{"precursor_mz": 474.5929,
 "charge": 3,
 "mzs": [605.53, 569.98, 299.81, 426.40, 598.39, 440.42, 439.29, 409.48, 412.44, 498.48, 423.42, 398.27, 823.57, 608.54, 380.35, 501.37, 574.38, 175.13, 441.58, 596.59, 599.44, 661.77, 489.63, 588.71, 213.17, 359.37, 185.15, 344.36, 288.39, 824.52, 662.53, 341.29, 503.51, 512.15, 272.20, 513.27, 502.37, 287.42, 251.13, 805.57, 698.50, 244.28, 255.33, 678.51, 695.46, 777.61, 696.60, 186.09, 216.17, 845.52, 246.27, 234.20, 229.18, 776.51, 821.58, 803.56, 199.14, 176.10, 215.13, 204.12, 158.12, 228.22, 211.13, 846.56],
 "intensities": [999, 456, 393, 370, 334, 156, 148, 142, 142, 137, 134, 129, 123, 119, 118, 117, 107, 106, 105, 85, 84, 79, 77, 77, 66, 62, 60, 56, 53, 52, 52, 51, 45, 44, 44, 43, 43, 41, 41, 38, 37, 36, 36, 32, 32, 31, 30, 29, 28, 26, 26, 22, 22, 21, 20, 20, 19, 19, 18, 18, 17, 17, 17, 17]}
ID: SPRGLSHSPWAVK
Match confidence: 98%
Could also be: -
PTMs: none
Calculated mass: 1420.7575 Da
Share of listed intensity explained: 21%
Bond coverage: 6 of 12
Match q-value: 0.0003
Protein: Lymphokine-activated killer T-cell-originated protein kinase (PBK, Q96KB5)
Position in protein: 52-64
Species: Homo sapiens
Observed mass: 1420.757 Da
Order not shown by the fragments: S1-P2, L5-S6, S8-A11, V12-K13
Assignments: [(185.15, "b2"), (229.18, "y2-NH3"), (246.27, "y2"), (299.81, "b6(2+)"), (341.29, "b3"), (344.36, "y6(2+)"), (380.35, "b4-H2O"), (398.27, "b4"), (598.39, "b6"), (599.44, "b6 13C")]

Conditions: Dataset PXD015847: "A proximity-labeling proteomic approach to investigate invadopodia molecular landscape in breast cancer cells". The material is from Homo sapiens. The digest was prepared with trypsin. Measured on LTQ Orbitrap Velos. Low-resolution MS/MS; allow 0.5 m/z on fragment masses.